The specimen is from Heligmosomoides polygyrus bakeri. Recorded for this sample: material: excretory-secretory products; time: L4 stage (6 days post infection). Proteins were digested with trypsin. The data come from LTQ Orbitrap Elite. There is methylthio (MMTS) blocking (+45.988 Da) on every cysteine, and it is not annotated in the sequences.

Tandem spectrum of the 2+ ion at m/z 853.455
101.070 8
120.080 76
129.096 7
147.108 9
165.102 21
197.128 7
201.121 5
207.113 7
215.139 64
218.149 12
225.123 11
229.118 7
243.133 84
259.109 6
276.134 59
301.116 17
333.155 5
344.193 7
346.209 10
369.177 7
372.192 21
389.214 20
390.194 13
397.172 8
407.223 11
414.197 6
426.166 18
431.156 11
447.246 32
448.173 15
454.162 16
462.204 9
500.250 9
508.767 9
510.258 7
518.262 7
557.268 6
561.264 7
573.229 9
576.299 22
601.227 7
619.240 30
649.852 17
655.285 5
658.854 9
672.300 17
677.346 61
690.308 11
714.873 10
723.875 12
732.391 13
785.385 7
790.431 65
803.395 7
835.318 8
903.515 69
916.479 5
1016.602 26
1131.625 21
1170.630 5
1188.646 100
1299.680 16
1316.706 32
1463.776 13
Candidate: ELFQGDILLTETQAK
Reliability: 99%
Chemical formula: C76H124N18O26
Theoretical neutral mass: 1704.8934 Da
Cleavages seen: 11 of 14
Source protein: Zinc metalloproteinase (HPBE_LOCUS23422, A0A183GL53)
Position in protein: 62-76
Species: Heligmosomoides polygyrus
Residues whose order the peaks leave open: E1-L2, E11-T12, A14-K15
Ions assigned: 1188.65 -> y11, 243.13 -> b2, 120.08 -> imm. F, 903.52 -> y8, 790.43 -> y7, 215.14 -> a2, 677.35 -> y6, 276.13 -> int. FQ, 1316.71 -> y12, 1016.60 -> y9, 576.30 -> y5, 1131.63 -> y10, 372.19 -> b3-H2O, 672.30 -> b6-H2O, 649.85 -> y12-H2O 2+, 301.12 -> int. QGD, 1299.68 -> y12-NH3, 1463.78 -> y13, 732.39 -> y13 2+, 218.15 -> y2, 723.88 -> y13-NH3 2+, 225.12 -> b2-H2O, 690.31 -> b6, 346.21 -> y3, 500.25 -> b4-H2O, 658.85 -> y12 2+, 101.07 -> imm. Q, 803.40 -> b7, 785.39 -> b7-H2O, 229.12 -> int. DI, 518.26 -> b4, 557.27 -> b5-H2O, 414.20 -> int. QGDI, 916.48 -> b8, 333.16 -> int. FQG, 201.12 -> y2-NH3, 1170.63 -> y11-H2O